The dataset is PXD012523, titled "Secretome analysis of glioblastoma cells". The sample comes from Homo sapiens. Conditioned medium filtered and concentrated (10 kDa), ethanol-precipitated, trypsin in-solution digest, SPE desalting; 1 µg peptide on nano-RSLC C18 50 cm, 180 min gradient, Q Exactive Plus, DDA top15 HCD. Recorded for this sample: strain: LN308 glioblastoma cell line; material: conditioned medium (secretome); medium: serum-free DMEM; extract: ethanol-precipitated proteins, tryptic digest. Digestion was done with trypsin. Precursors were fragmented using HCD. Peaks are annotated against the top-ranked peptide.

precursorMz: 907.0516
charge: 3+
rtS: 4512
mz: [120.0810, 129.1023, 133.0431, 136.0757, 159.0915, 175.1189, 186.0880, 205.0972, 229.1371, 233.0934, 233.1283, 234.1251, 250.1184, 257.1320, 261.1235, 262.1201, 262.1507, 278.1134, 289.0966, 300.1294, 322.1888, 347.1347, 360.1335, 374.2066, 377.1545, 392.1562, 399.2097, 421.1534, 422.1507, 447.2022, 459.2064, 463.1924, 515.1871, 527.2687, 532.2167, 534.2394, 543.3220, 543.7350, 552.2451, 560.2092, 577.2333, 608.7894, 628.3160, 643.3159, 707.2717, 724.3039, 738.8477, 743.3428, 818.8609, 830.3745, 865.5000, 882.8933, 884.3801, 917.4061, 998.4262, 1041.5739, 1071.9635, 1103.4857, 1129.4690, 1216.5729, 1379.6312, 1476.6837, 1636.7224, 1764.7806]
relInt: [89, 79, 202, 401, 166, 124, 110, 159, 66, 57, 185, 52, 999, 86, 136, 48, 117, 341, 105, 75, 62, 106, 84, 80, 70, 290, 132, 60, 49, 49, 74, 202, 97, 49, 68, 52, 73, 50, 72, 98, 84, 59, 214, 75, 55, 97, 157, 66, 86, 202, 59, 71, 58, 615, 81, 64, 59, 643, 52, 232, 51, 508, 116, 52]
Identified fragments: 120.08 -> imm(F); 133.04 -> imm(C(cam)); 136.08 -> imm(Y); 159.09 -> imm(W); 175.12 -> y1; 186.09 -> int(NA); 233.13 -> int(PY-CO); 234.13 -> int(NF-CO); 250.12 -> a2; 261.12 -> int(PY); 262.12 -> int(NF); 262.15 -> y2; 278.11 -> b2; 289.10 -> int(C[Carbamidomethyl]AG); 300.13 -> int(NAN); 360.13 -> int(C[Carbamidomethyl]AGA); 374.21 -> int(PYL); 392.16 -> b3; 399.21 -> y3; 421.15 -> int(C[Carbamidomethyl]PY); 422.15 -> int(NFC[Carbamidomethyl]); 459.21 -> y8^2+; 463.19 -> b4; 527.27 -> y4; 534.24 -> int(C[Carbamidomethyl]PYL); 543.74 -> y9-NH3^2+; 552.25 -> y9^2+; 560.21 -> b5-NH3; 577.23 -> b5; 608.79 -> y10^2+; 628.32 -> y5; 707.27 -> b6-NH3; 724.30 -> b6; 738.85 -> y12^2+; 743.34 -> y6; 818.86 -> y13^2+; 830.37 -> y7; 882.89 -> y15^2+; 917.41 -> y8; 998.43 -> y17^2+; 1071.96 -> y18^2+; 1103.49 -> y9; 1216.57 -> y10; 1379.63 -> y11; 1476.68 -> y12; 1636.72 -> y13; 1764.78 -> y15
ID: [Carbamidomethyl]-GYNANFC[Carbamidomethyl]AGAC[Carbamidomethyl]PYLWSSDTQHSR
Probability: 65%
Next best: other (35%)
Measured neutral mass: 2718.133 Da